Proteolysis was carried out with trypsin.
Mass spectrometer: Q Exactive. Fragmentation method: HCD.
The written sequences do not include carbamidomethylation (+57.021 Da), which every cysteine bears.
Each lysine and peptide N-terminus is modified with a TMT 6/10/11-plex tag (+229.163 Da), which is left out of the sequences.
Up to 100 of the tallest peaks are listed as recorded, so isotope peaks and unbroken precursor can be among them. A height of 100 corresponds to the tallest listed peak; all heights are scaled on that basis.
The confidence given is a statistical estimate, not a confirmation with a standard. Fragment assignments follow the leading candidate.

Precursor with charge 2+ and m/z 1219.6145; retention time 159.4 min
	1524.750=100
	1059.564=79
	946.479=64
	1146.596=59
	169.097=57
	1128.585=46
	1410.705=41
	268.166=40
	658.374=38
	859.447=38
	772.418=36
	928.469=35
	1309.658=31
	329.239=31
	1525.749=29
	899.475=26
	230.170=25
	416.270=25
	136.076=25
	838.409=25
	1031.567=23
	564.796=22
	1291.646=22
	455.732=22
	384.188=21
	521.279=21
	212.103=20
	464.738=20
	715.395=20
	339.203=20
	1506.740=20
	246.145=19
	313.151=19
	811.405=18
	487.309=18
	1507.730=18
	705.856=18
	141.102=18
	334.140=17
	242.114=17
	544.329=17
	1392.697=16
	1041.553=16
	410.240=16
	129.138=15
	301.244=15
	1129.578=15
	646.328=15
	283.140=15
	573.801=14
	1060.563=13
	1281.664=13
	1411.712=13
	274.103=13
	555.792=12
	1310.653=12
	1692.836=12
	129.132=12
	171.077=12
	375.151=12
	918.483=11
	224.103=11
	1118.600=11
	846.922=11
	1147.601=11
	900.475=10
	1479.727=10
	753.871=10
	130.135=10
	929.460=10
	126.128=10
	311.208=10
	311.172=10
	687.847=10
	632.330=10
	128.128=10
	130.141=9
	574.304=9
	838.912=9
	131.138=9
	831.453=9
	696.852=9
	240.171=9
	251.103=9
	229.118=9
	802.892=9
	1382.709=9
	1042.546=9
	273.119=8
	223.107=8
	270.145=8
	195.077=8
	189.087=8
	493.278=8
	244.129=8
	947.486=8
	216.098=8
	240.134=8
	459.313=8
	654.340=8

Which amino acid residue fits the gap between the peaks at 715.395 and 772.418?
Subtraction gives 57.023, which matches the residue mass of glycine (G) (57.021).

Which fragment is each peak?
y(2) 246.145 | b(1) 329.239 | b(2) 416.270 | b(3) 487.309 | b(4) 544.329 | b(5) 658.374 | b(6) 715.395 | b(7) 772.418 | b(8) 859.447 | b(9) 946.479 | b(10) 1059.564 | b(11) 1146.596 | b(12) 1309.658 | b(13) 1410.705 | b(14) 1524.750 | b(16) 1692.836 | y(2)-NH3 229.118 | b(9)-H2O 928.469 | b(9)-NH3 929.460 | b(10)-H2O 1041.553 | b(11)-H2O 1128.585 | b(12)-H2O 1291.646 | b(13)-H2O 1392.697 | b(14)-H2O 1506.740 | a(1) 301.244 | a(3) 459.313 | a(8) 831.453 | a(9) 918.483 | a(10) 1031.567 | a(11) 1118.600 | a(12) 1281.664 | a(13) 1382.709 | internal PA-CO 141.102 | internal PA 169.097 | internal TS-H2O 171.077 | internal TS 189.087 | internal NP 212.103 | internal TN 216.098 | internal SY-CO 223.107 | internal AAT 244.129 | internal SY 251.103 | internal PAV 268.166 | internal SAN 273.119 | internal NPA 283.140 | internal TNP 313.151 | internal PAVA 339.203 | internal TNPA 384.188 | internal PAVAA 410.240 | imm. Y 136.076 | tag ion 230.170 | reporter ion 126.128 | reporter ion 128.128 | reporter ion 129.132 | reporter ion 129.138 | reporter ion 130.135 | reporter ion 130.141 | reporter ion 131.138 | b(9) isotope 947.486 | b(10) isotope 1060.563 | b(11) isotope 1147.601 | b(12) isotope 1310.653 | b(13) isotope 1411.712 | b(14) isotope 1525.749

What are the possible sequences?
VSAGNGGSSLSYTNPAVAATSANL
Chance of being right: 90%
Next best: none

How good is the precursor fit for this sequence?
We calculate m/z 1219.6217, so the error is -5.9 ppm.

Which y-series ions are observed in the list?
y2.

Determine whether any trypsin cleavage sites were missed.
Missed cleavages: none.

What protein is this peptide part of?
Mucin-1 (MUC1, P15941), residues 1232 to 1255.